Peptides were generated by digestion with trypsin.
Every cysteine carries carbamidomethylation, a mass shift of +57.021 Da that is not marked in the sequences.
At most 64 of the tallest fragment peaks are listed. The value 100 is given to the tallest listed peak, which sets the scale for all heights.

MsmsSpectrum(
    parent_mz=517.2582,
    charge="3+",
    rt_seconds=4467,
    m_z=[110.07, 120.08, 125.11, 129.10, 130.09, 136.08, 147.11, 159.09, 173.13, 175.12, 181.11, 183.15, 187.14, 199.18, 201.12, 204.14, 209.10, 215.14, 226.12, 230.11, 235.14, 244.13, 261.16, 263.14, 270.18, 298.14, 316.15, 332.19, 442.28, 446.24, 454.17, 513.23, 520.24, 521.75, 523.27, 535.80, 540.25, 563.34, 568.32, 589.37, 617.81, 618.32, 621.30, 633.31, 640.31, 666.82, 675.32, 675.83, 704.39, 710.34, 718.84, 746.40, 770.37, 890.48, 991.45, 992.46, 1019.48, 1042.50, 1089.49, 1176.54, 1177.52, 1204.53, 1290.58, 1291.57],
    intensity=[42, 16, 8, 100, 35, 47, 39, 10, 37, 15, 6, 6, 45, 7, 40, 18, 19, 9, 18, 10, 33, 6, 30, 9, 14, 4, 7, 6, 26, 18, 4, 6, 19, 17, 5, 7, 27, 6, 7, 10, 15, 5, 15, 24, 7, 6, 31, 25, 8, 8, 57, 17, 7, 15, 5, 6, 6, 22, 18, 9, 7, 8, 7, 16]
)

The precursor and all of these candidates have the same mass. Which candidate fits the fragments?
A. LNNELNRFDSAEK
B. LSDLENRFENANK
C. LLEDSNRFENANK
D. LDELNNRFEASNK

LSDLENRFENANK, labeled B.

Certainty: 99%
Ions assigned:
120.08	imm. F
129.10	y_1-H2O
130.09	y_1-NH3
147.11	y_1
173.13	a_2
201.12	b_2
244.13	y_2-NH3
261.16	y_2
298.14	b_3-H2O
316.15	b_3
332.19	y_3
446.24	y_4
617.81	y_10++
718.84	y_12++